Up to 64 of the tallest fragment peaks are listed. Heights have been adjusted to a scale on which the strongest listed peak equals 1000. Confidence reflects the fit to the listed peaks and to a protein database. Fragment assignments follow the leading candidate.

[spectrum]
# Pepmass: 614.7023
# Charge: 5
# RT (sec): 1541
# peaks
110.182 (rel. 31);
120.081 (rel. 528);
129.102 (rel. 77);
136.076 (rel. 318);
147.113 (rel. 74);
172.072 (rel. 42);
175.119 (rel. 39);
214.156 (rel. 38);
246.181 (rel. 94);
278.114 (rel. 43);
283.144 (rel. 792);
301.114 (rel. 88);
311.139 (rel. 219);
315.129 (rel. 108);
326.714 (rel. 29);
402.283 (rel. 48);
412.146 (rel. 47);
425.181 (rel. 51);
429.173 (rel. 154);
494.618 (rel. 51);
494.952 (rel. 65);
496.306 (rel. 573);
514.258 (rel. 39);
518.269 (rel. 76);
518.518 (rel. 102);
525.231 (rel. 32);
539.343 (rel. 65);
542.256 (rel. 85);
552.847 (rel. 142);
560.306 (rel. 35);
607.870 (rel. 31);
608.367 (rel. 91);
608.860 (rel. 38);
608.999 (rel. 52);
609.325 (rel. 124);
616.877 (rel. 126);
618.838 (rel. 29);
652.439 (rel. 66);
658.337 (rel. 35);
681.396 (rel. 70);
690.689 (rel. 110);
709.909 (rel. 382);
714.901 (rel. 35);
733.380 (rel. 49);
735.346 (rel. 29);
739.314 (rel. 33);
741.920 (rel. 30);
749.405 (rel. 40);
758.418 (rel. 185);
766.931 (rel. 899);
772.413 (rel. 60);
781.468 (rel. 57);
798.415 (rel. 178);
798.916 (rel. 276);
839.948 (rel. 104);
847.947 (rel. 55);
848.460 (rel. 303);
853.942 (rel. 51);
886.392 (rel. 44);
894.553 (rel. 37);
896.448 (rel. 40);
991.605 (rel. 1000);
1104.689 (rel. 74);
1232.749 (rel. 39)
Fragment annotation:
Imm-Y 136.076
b(2) 172.072
y(1) 175.119
y(17)^3 658.337
y(18)^3 690.689
y(7) 733.380
b(8) 886.392
y(8) 896.448
Sequence: GNQRVTDDNPEGKYQTLEKYGTDLTAR - 0.90
Modified residues: none | Molecular formula: C129H205N39O48 | Monoisotopic mass: 3068.4799 Da | Bond coverage: 7 of 26 | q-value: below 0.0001 | Protein match: Chaperone protein ClpB (clpB, B2UQD4) | Position in protein: 144-170 | Measured neutral mass: 3068.475 Da | Order not shown by the fragments: G1-N2, Q3-D8, E11-K19, G21-A26
Further peaks fit a co-eluting peptide: FYNGEQIPLELHKVR (3+, m/z 615.00): b(2) 311.139, y(3) 402.283, b(3) 425.181, y(4) 539.343, y(6) 781.468, y(7) 894.553, y(8) 991.605, y(9) 1104.689, y(10) 1232.749

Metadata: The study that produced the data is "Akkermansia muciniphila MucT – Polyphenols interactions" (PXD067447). The sample material stems from Akkermansia muciniphila ATCC BAA-835. Experimental condition: strain: MucT (ATCC BAA-835); material: cells; medium: basal medium; treatment: vehicle control; time: 12 h. The proteins had been digested by trypsin. MS/MS on Orbitrap Exploris 480, fragmentation by HCD.